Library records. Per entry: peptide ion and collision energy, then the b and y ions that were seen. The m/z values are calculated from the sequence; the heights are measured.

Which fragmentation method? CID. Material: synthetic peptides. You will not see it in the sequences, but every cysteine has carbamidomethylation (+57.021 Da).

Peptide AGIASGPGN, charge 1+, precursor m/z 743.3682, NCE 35
> 672.331 (Intensität 60) [y8+]
> 615.310 (Intensität 228) [y7+]
> 611.315 (Intensität 256) [b8+]
> 554.293 (Intensität 39) [b7+]
> 502.226 (Intensität 747) [y6+]
> 457.241 (Intensität 604) [b6+]
> 431.188 (Intensität 999) [y5+]
> 400.219 (Intensität 148) [b5+]
> 344.156 (Intensität 767) [y4+]
> 313.187 (Intensität 12) [b4+]
> 287.135 (Intensität 651) [y3+]
> 242.150 (Intensität 13) [b3+]

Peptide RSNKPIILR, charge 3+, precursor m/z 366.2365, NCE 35
> 809.499 (Intensität 1) [b7+]
> 739.519 (Intensität 1) [y6+]
> 696.415 (Intensität 2) [b6+]
> 611.424 (Intensität 270) [y5+]
> 583.331 (Intensität 2) [b5+]
> 514.371 (Intensität 222) [y4+]
> 486.278 (Intensität 546) [b4+]
> 470.801 (Intensität 18) [y8++]
> 461.795 (Intensität 24) [b8++]
> 427.285 (Intensität 9) [y7++]
> 405.253 (Intensität 27) [b7++]
> 401.287 (Intensität 451) [y3+]
> 370.263 (Intensität 5) [y6++]
> 358.183 (Intensität 91) [b3+]
> 348.711 (Intensität 149) [b6++]
> 306.216 (Intensität 999) [y5++]
> 292.169 (Intensität 157) [b5++]
> 288.203 (Intensität 82) [y2+]
> 257.689 (Intensität 2) [y4++]
> 244.140 (Intensität 50) [b2+]
> 243.643 (Intensität 19) [b4++]
> 201.147 (Intensität 9) [y3++]
> 175.119 (Intensität 46) [y1+]

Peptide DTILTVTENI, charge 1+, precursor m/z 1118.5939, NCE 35
> 1003.567 (Intensität 14) [y9+]
> 987.499 (Intensität 999) [b9+]
> 902.519 (Intensität 81) [y8+]
> 873.456 (Intensität 943) [b8+]
> 789.435 (Intensität 410) [y7+]
> 744.414 (Intensität 579) [b7+]
> 676.351 (Intensität 464) [y6+]
> 643.366 (Intensität 932) [b6+]
> 575.304 (Intensität 265) [y5+]
> 544.298 (Intensität 202) [b5+]
> 476.235 (Intensität 56) [y4+]
> 443.250 (Intensität 104) [b4+]
> 375.187 (Intensität 18) [y3+]
> 330.166 (Intensität 33) [b3+]

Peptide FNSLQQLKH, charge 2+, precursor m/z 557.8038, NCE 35
> 967.532 (Intensität 53) [y8+]
> 959.531 (Intensität 395) [b8+]
> 853.489 (Intensität 999) [y7+]
> 831.436 (Intensität 502) [b7+]
> 766.457 (Intensität 378) [y6+]
> 718.352 (Intensität 134) [b6+]
> 653.373 (Intensität 451) [y5+]
> 590.293 (Intensität 99) [b5+]
> 525.314 (Intensität 397) [y4+]
> 484.270 (Intensität 725) [y8++]
> 480.269 (Intensität 115) [b8++]
> 462.235 (Intensität 82) [b4+]
> 427.248 (Intensität 831) [y7++]
> 397.256 (Intensität 190) [y3+]
> 383.732 (Intensität 41) [y6++]
> 349.151 (Intensität 244) [b3+]
> 327.190 (Intensität 18) [y5++]
> 284.172 (Intensität 212) [y2+]
> 263.161 (Intensität 37) [y4++]
> 262.119 (Intensität 580) [b2+]
> 156.077 (Intensität 52) [y1+]

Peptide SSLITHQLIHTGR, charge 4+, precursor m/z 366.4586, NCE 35
> 880.489 (Intensität 1) [b8+]
> 824.474 (Intensität 1) [y7+]
> 767.405 (Intensität 1) [b7+]
> 696.415 (Intensität 1) [y6+]
> 639.346 (Intensität 1) [b6+]
> 588.336 (Intensität 7) [y10++]
> 583.331 (Intensität 2) [y5+]
> 565.819 (Intensität 1) [b10++]
> 531.794 (Intensität 79) [y9++]
> 481.270 (Intensität 19) [y8++]
> 470.247 (Intensität 13) [y4+]
> 459.265 (Intensität 199) [y12+++]
> 440.748 (Intensität 2) [b8++]
> 430.254 (Intensität 999) [y11+++]
> 430.238 (Intensität 999) [b12+++]
> 412.741 (Intensität 19) [y7++]
> 411.231 (Intensität 1) [b11+++]
> 401.239 (Intensität 5) [b4+]
> 392.560 (Intensität 264) [y10+++]
> 384.206 (Intensität 1) [b7++]
> 377.549 (Intensität 3) [b10+++]
> 354.865 (Intensität 145) [y9+++]
> 348.711 (Intensität 27) [y6++]
> 333.188 (Intensität 13) [y3+]
> 321.182 (Intensität 13) [y8+++]
> 320.177 (Intensität 6) [b6++]
> 292.169 (Intensität 3) [y5++]
> 288.155 (Intensität 11) [b3+]
> 275.496 (Intensität 1) [y7+++]
> 235.627 (Intensität 9) [y4++]
> 232.810 (Intensität 1) [y6+++]
> 232.140 (Intensität 2) [y2+]
> 195.115 (Intensität 1) [y5+++]
> 175.119 (Intensität 75) [y1+]
> 175.071 (Intensität 75) [b2+]
> 167.098 (Intensität 2) [y3++]
> 157.421 (Intensität 4) [y4+++]

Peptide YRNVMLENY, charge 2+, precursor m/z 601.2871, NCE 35
> 1038.504 (Intensität 7) [y8+]
> 1020.493 (Intensität 325) [b8+]
> 906.450 (Intensität 970) [b7+]
> 882.403 (Intensität 62) [y7+]
> 777.408 (Intensität 999) [b6+]
> 768.360 (Intensität 26) [y6+]
> 669.291 (Intensität 209) [y5+]
> 664.324 (Intensität 625) [b5+]
> 538.251 (Intensität 450) [y4+]
> 533.283 (Intensität 315) [b4+]
> 519.755 (Intensität 67) [y8++]
> 510.750 (Intensität 858) [b8++]
> 453.729 (Intensität 99) [b7++]
> 434.215 (Intensität 18) [b3+]
> 425.167 (Intensität 372) [y3+]
> 389.207 (Intensität 19) [b6++]
> 332.665 (Intensität 7) [b5++]
> 320.172 (Intensität 69) [b2+]
> 296.124 (Intensität 451) [y2+]
> 267.145 (Intensität 10) [b4++]
> 182.081 (Intensität 134) [y1+]

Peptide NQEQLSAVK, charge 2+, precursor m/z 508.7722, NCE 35
> 902.494 (Intensität 4) [y8+]
> 870.432 (Intensität 160) [b8+]
> 774.436 (Intensität 999) [y7+]
> 771.363 (Intensität 34) [b7+]
> 700.326 (Intensität 41) [b6+]
> 645.393 (Intensität 273) [y6+]
> 613.294 (Intensität 102) [b5+]
> 517.334 (Intensität 126) [y5+]
> 500.210 (Intensität 632) [b4+]
> 451.751 (Intensität 133) [y8++]
> 404.250 (Intensität 241) [y4+]
> 372.151 (Intensität 121) [b3+]
> 317.218 (Intensität 91) [y3+]
> 259.171 (Intensität 7) [y5++]
> 246.181 (Intensität 51) [y2+]
> 243.109 (Intensität 308) [b2+]
> 147.113 (Intensität 36) [y1+]

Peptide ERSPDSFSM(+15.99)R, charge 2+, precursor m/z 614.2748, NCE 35
> 1098.500 (Intensität 2) [y9+]
> 1053.431 (Intensität 59) [b9+]
> 942.399 (Intensität 157) [y8+]
> 906.395 (Intensität 34) [b8+]
> 855.367 (Intensität 105) [y7+]
> 819.363 (Intensität 52) [b7+]
> 758.314 (Intensität 28) [y6+]
> 672.295 (Intensität 20) [b6+]
> 643.287 (Intensität 738) [y5+]
> 585.263 (Intensität 999) [b5+]
> 556.255 (Intensität 47) [y4+]
> 549.753 (Intensität 874) [y9++]
> 470.236 (Intensität 16) [b4+]
> 453.701 (Intensität 17) [b8++]
> 428.187 (Intensität 32) [y7++]
> 410.185 (Intensität 5) [b7++]
> 409.186 (Intensität 25) [y3+]
> 373.183 (Intensität 59) [b3+]
> 322.154 (Intensität 7) [y2+]
> 322.147 (Intensität 7) [y5++]
> 293.135 (Intensität 5) [b5++]
> 286.151 (Intensität 111) [b2+]
> 175.119 (Intensität 10) [y1+]

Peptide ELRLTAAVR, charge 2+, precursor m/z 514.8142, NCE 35
> 899.578 (Intensität 1) [y8+]
> 854.509 (Intensität 129) [b8+]
> 786.494 (Intensität 2) [y7+]
> 755.441 (Intensität 68) [b7+]
> 684.404 (Intensität 16) [b6+]
> 630.393 (Intensität 102) [y6+]
> 613.367 (Intensität 19) [b5+]
> 517.309 (Intensität 7) [y5+]
> 450.293 (Intensität 999) [y8++]
> 416.262 (Intensität 36) [y4+]
> 399.235 (Intensität 41) [b3+]
> 393.751 (Intensität 20) [y7++]
> 378.224 (Intensität 6) [b7++]
> 345.224 (Intensität 29) [y3+]
> 315.700 (Intensität 4) [y6++]
> 307.187 (Intensität 1) [b5++]
> 274.187 (Intensität 15) [y2+]
> 259.158 (Intensität 1) [y5++]
> 243.134 (Intensität 3) [b2+]
> 175.119 (Intensität 89) [y1+]

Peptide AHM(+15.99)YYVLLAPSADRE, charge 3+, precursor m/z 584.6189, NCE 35
> 1078.539 (Intensität 78) [b9+]
> 1070.584 (Intensität 4) [y10+]
> 1007.502 (Intensität 30) [b8+]
> 971.516 (Intensität 1) [y9+]
> 894.418 (Intensität 45) [b7+]
> 858.432 (Intensität 23) [y8+]
> 802.898 (Intensität 82) [b14++]
> 781.334 (Intensität 23) [b6+]
> 745.348 (Intensität 115) [y7+]
> 724.848 (Intensität 18) [b13++]
> 682.265 (Intensität 25) [b5+]
> 674.310 (Intensität 728) [y6+]
> 667.334 (Intensität 16) [b12++]
> 617.327 (Intensität 15) [y11++]
> 577.258 (Intensität 67) [y5+]
> 539.773 (Intensität 999) [b9++]
> 504.255 (Intensität 330) [b8++]
> 490.226 (Intensität 72) [y4+]
> 486.261 (Intensität 41) [y9++]
> 447.713 (Intensität 48) [b7++]
> 429.719 (Intensität 21) [y8++]
> 419.188 (Intensität 32) [y3+]
> 391.171 (Intensität 10) [b6++]
> 373.177 (Intensität 78) [y7++]
> 356.139 (Intensität 10) [b3+]
> 337.659 (Intensität 235) [y6++]
> 304.162 (Intensität 7) [y2+]
> 289.132 (Intensität 1) [y5++]
> 260.105 (Intensität 3) [b4++]
> 210.098 (Intensität 1) [y3++]
> 209.103 (Intensität 2) [b2+]

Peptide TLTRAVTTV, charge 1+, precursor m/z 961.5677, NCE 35
> 860.520 (Intensität 125) [y8+]
> 844.489 (Intensität 999) [b8+]
> 747.436 (Intensität 260) [y7+]
> 743.441 (Intensität 265) [b7+]
> 646.388 (Intensität 278) [y6+]
> 642.393 (Intensität 320) [b6+]
> 543.325 (Intensität 320) [b5+]
> 490.287 (Intensität 58) [y5+]
> 472.288 (Intensität 959) [b4+]
> 316.187 (Intensität 22) [b3+]

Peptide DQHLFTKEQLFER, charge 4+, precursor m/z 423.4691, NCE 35
> 1050.558 (Intensität 4) [y8+]
> 949.510 (Intensität 2) [y7+]
> 870.447 (Intensität 4) [b7+]
> 821.415 (Intensität 14) [y6+]
> 758.875 (Intensität 8) [b12++]
> 742.352 (Intensität 30) [b6+]
> 724.388 (Intensität 14) [y11++]
> 694.354 (Intensität 7) [b11++]
> 692.373 (Intensität 6) [y5+]
> 655.859 (Intensität 34) [y10++]
> 641.304 (Intensität 41) [b5+]
> 620.820 (Intensität 364) [b10++]
> 599.317 (Intensität 212) [y9++]
> 564.314 (Intensität 537) [y4+]
> 564.278 (Intensität 537) [b9++]
> 525.947 (Intensität 999) [y12+++]
> 525.783 (Intensität 999) [y8++]
> 506.253 (Intensität 34) [b12+++]
> 500.248 (Intensität 52) [b8++]
> 494.236 (Intensität 62) [b4+]
> 483.261 (Intensität 434) [y11+++]
> 475.259 (Intensität 63) [y7++]
> 463.238 (Intensität 23) [b11+++]
> 451.230 (Intensität 973) [y3+]
> 437.575 (Intensität 93) [y10+++]
> 435.727 (Intensität 3) [b7++]
> 399.880 (Intensität 420) [y9+++]
> 381.152 (Intensität 131) [b3+]
> 376.521 (Intensität 112) [b9+++]
> 350.857 (Intensität 48) [y8+++]
> 321.156 (Intensität 62) [b5++]
> 304.162 (Intensität 554) [y2+]
> 282.661 (Intensität 45) [y4++]
> 247.622 (Intensität 17) [b4++]
> 244.093 (Intensität 61) [b2+]
> 226.119 (Intensität 168) [y3++]
> 191.079 (Intensität 3) [b3++]
> 175.119 (Intensität 77) [y1+]
> 152.584 (Intensität 3) [y2++]

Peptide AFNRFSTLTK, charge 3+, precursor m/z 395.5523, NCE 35
> 824.405 (Intensität 2) [b7+]
> 723.357 (Intensität 3) [b6+]
> 696.393 (Intensität 6) [y6+]
> 636.325 (Intensität 5) [b5+]
> 557.306 (Intensität 178) [y9++]
> 549.324 (Intensität 53) [y5+]
> 519.772 (Intensität 5) [b9++]
> 489.257 (Intensität 13) [b4+]
> 483.772 (Intensität 999) [y8++]
> 469.248 (Intensität 8) [b8++]
> 462.292 (Intensität 58) [y4+]
> 426.751 (Intensität 18) [y7++]
> 412.706 (Intensität 7) [b7++]
> 362.182 (Intensität 35) [b6++]
> 361.245 (Intensität 27) [y3+]
> 348.700 (Intensität 28) [y6++]
> 333.156 (Intensität 2) [b3+]
> 318.666 (Intensität 30) [b5++]
> 275.166 (Intensität 2) [y5++]
> 248.160 (Intensität 10) [y2+]
> 245.132 (Intensität 10) [b4++]
> 231.650 (Intensität 5) [y4++]
> 219.113 (Intensität 95) [b2+]
> 181.126 (Intensität 1) [y3++]
> 147.113 (Intensität 4) [y1+]

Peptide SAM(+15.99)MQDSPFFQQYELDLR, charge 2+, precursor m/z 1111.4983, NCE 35
> 1934.794 (Intensität 90) [b16+]
> 1916.885 (Intensität 36) [y15+]
> 1819.767 (Intensität 104) [b15+]
> 1785.844 (Intensität 68) [y14+]
> 1706.682 (Intensität 92) [b14+]
> 1657.786 (Intensität 234) [y13+]
> 1577.640 (Intensität 101) [b13+]
> 1542.759 (Intensität 420) [y12+]
> 1455.727 (Intensität 999) [y11+]
> 1414.577 (Intensität 135) [b12+]
> 1358.674 (Intensität 61) [y10+]
> 1286.518 (Intensität 140) [b11+]
> 1211.605 (Intensität 340) [y9+]
> 1158.459 (Intensität 157) [b10+]
> 1067.982 (Intensität 25) [y17++]
> 1064.537 (Intensität 428) [y8+]
> 1011.391 (Intensität 108) [b9+]
> 958.946 (Intensität 62) [y15++]
> 936.479 (Intensität 321) [y7+]
> 893.426 (Intensität 25) [y14++]
> 864.323 (Intensität 13) [b8+]
> 829.396 (Intensität 14) [y13++]
> 808.420 (Intensität 320) [y6+]
> 771.883 (Intensität 8) [y12++]
> 767.270 (Intensität 148) [b7+]
> 728.367 (Intensität 11) [y11++]
> 680.238 (Intensität 105) [b6+]
> 645.357 (Intensität 194) [y5+]
> 606.306 (Intensität 1) [y9++]
> 565.211 (Intensität 51) [b5+]
> 516.314 (Intensität 125) [y4+]
> 437.152 (Intensität 32) [b4+]
> 403.230 (Intensität 105) [y3+]